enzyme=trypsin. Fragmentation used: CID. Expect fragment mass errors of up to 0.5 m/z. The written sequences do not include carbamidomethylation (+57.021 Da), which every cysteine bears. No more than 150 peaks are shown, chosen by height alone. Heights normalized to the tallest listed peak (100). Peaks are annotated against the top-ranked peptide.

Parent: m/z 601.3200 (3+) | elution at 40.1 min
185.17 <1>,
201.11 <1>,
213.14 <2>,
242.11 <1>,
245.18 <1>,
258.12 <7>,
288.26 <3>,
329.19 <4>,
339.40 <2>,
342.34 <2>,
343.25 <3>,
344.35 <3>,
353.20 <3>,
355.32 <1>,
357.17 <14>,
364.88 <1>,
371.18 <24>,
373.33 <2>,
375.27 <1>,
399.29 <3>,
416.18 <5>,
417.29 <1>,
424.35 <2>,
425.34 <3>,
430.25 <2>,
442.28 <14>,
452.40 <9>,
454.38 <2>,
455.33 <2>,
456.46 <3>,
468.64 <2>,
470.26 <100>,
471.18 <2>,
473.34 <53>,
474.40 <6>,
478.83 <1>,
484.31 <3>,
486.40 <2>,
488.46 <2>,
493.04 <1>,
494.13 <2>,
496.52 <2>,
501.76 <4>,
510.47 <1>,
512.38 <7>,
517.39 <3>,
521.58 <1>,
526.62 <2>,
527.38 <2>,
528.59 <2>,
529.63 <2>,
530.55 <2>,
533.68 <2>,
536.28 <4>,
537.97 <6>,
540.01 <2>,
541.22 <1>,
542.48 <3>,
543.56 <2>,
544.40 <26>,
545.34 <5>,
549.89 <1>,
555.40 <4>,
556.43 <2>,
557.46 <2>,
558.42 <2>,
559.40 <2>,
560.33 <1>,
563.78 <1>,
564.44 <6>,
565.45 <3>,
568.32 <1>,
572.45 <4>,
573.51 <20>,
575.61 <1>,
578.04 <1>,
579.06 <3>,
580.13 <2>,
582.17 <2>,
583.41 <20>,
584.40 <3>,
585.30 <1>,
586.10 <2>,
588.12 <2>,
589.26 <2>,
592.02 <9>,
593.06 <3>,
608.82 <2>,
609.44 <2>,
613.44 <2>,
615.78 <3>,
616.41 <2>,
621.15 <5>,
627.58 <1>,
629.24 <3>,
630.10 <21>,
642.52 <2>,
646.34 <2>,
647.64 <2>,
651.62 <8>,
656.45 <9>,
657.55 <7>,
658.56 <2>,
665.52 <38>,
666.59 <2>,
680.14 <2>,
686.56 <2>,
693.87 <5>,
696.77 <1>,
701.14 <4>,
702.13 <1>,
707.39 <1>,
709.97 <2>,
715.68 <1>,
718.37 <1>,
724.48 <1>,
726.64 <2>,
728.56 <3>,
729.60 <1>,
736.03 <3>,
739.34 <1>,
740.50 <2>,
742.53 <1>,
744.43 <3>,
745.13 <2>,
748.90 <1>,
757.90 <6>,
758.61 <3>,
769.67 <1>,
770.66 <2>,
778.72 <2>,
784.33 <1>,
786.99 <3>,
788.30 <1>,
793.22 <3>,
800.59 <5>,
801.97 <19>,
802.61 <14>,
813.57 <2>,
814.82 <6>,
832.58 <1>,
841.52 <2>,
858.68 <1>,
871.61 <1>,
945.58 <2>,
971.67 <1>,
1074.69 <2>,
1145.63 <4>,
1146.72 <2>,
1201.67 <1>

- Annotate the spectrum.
  416.18 y3
473.34 y4
544.40 y5
728.56 y7
579.06 y11²⁺
517.39 b5
945.58 b9
1074.69 b10
1145.63 b11
573.51 b11²⁺
630.10 b12²⁺
665.52 b13²⁺
371.18 b4-H2O
656.45 b13-H2O²⁺
417.29 y3 M+1
474.40 y4 M+1
545.34 y5 M+1
729.60 y7 M+1
1146.72 b11 M+1

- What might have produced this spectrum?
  {"SSITKEADLEALAGQLR": "99%"}

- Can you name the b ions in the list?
  b5, b9, b10, b11, b12 and b13.